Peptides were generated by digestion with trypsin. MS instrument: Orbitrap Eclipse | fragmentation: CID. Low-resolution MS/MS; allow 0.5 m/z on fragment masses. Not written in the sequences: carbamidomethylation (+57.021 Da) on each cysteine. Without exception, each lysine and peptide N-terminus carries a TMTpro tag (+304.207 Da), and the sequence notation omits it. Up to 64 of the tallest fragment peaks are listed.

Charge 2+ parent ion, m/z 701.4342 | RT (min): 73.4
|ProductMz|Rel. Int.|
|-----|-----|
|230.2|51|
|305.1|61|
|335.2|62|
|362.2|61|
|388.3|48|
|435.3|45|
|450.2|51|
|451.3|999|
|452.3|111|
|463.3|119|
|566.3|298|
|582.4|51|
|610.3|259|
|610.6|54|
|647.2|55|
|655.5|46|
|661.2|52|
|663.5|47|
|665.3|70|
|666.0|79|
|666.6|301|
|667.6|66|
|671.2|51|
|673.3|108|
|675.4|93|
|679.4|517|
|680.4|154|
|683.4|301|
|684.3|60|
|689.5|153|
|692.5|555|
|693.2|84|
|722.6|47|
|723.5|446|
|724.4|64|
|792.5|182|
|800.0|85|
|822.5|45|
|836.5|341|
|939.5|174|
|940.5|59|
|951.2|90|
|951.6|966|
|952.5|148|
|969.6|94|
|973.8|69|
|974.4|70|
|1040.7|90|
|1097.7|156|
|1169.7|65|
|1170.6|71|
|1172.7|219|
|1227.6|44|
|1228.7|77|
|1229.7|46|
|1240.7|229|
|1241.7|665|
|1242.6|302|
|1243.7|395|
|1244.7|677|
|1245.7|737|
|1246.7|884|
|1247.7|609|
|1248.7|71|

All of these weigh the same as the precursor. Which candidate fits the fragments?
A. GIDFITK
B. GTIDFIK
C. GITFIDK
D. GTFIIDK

Candidate D, GTFIIDK. Matches (b and y ions) = 5 for A, 6 for B, 8 for C and 12 for D.

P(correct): 0.99
Annotation: [(451.3, "y_1"), (566.3, "y_2"), (679.4, "y_3"), (792.5, "y_4"), (939.5, "y_5"), (1040.7, "y_6"), (362.2, "b_1"), (463.3, "b_2"), (610.3, "b_3"), (723.5, "b_4"), (836.5, "b_5"), (951.6, "b_6"), (435.3, "a_2"), (582.4, "a_3"), (692.5, "parent-H2O++"), (693.2, "parent-NH3++"), (452.3, "y_1 iso1"), (680.4, "y_3 iso1"), (724.4, "b_4 iso1"), (940.5, "y_5 iso1"), (952.5, "b_6 iso1")]